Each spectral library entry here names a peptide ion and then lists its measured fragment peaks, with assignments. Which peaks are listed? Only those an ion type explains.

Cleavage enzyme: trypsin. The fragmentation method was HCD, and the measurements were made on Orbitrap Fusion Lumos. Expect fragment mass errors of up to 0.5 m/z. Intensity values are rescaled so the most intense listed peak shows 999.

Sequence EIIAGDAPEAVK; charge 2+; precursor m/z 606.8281
215.18 620 a2
225.10 73 b2-H2O
243.13 429 b2
246.20 29 y2
317.26 61 y3
338.21 165 b3-H2O
356.30 96 b3
409.25 34 b4-H2O
427.36 27 b4
466.27 16 b5-H2O
484.29 15 b5
485.92 28 y10^2
543.40 316 y5
544.35 68 y5 13C
596.43 18 y6-H2O
614.41 360 y6
615.39 83 y6 13C
711.41 71 y7-H2O
729.45 126 y7
730.44 39 y7 13C
786.44 857 y8
787.41 296 y8 13C
839.51 21 y9-H2O
857.53 999 y9
858.48 380 y9 13C
970.55 468 y10
971.53 212 y10 13C
Confidence in the match: 0.99

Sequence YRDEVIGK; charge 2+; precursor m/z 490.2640
186.15 192 y2-H2O
204.14 748 y2
303.16 62 b2-NH3
317.24 218 y3
320.15 42 b2
435.25 50 b3
547.28 40 b4-NH3
564.23 413 b4
565.19 154 b4 13C
635.34 134 a5
646.27 47 b5-NH3
660.37 64 y6
663.39 999 b5
664.36 330 b5 13C
776.43 952 b6
777.45 408 b6 13C
799.51 44 y7-NH3
833.42 484 b7
834.42 217 b7 13C
Confidence in the match: 0.99

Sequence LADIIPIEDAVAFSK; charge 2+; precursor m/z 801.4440
185.20 73 b2
300.18 673 b3
385.26 452 a4
413.29 409 b4
414.33 93 b4 13C
452.25 89 y4
498.39 117 a5
508.36 47 b5-H2O
526.39 226 b5
527.40 65 b5 13C
538.74 85 y10^2
551.33 39 y5
622.35 72 y6
720.36 41 y7-NH3
866.43 77 y8
1076.62 999 y10
1077.63 657 y10 13C
1189.72 84 y11
Confidence in the match: 0.99

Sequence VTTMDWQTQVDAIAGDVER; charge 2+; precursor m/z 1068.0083
159.14 59 imm(W)
175.16 106 y1
284.15 277 b3-H2O
302.18 111 b3
304.20 62 y2
403.25 252 y3
404.26 53 y3 13C
433.23 63 b4
530.31 62 b5-H2O
548.25 159 b5
575.34 334 y5
576.37 83 y5 13C
646.40 641 y6
647.36 211 y6 13C
706.41 51 a6
716.35 76 b6-H2O
734.40 101 b6
735.43 53 b6 13C
759.48 235 y7
760.41 95 y7 13C
830.51 445 y8
831.41 182 y8 13C
862.40 95 b7
945.51 749 y9
946.50 306 y9 13C
1044.61 537 y10
1045.56 254 y10 13C
1154.68 68 y11-H2O
1155.61 123 y11-NH3
1156.59 83 y11-NH3 13C
1172.66 476 y11
1173.66 262 y11 13C
1273.69 999 y12
1274.68 662 y12 13C
1383.74 98 y13-H2O
1384.77 291 y13-NH3
1385.74 160 y13-NH3 13C
1401.77 498 y13
1402.78 359 y13 13C
1587.88 298 y14
1588.86 278 y14 13C
1702.86 248 y15
1703.86 261 y15 13C
Confidence in the match: 0.99

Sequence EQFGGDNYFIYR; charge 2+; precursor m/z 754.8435
175.17 160 y1
240.07 321 b2-H2O
258.15 313 b2
338.12 397 y2
451.27 287 y3
598.46 239 y4
761.52 198 y5
875.39 469 y6
990.51 153 y7
1047.54 424 y8
1104.59 993 y9
1105.58 651 y9 13C
1251.65 999 y10
1252.56 600 y10 13C
Confidence in the match: 0.99

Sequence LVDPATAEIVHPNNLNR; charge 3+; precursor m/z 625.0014
185.18 866 a2
213.15 445 b2
300.21 202 a3
328.20 397 b3
385.22 168 y3-NH3
397.29 247 a4
399.23 673 b8^2
516.19 341 y4 or y14^3
597.38 175 b6
603.47 258 y10^2
639.10 338 y11^2
689.59 581 y12^2
725.22 393 y13^2
727.45 999 y6
728.43 372 y6 13C
773.58 770 y14^2
831.24 421 y15^2
864.51 726 y7
865.50 245 y7 13C
963.55 450 y8
964.56 176 y8 13C
1076.63 197 y9
Confidence in the match: 0.99